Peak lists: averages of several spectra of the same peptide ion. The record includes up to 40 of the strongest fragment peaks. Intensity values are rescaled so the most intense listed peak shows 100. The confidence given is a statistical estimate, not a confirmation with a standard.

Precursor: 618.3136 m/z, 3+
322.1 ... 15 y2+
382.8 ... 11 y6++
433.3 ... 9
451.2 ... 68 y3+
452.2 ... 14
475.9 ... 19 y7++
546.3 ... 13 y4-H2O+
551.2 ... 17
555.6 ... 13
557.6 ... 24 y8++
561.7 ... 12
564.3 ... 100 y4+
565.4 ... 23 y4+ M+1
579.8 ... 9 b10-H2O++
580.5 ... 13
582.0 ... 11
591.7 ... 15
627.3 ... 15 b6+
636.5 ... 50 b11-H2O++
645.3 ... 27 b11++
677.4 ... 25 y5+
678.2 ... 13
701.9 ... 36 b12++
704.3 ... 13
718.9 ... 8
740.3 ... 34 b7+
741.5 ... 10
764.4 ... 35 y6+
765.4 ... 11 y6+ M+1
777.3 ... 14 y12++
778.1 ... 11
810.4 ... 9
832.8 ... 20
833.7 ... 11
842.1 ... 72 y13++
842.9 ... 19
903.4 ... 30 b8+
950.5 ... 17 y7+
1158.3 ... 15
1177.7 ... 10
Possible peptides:
  AVEQAQIYWSLLEM(ox)R 99%
Mods: oxidation on M14 | Chemical formula: C83H129N21O25S | Backbone bonds with an ion: 10 of 14 | From protein: Protein PBDC1 homolog (SPBC3E7.07c, O59727) | Residues: 25-39 | Residues whose order the peaks leave open: A1-V2, Q4-Q6, M14-R15

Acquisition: Taxonomy: Schizosaccharomyces pombe. The fragmentation method was CID. Fragment masses are of low resolution, good to about 0.5 m/z.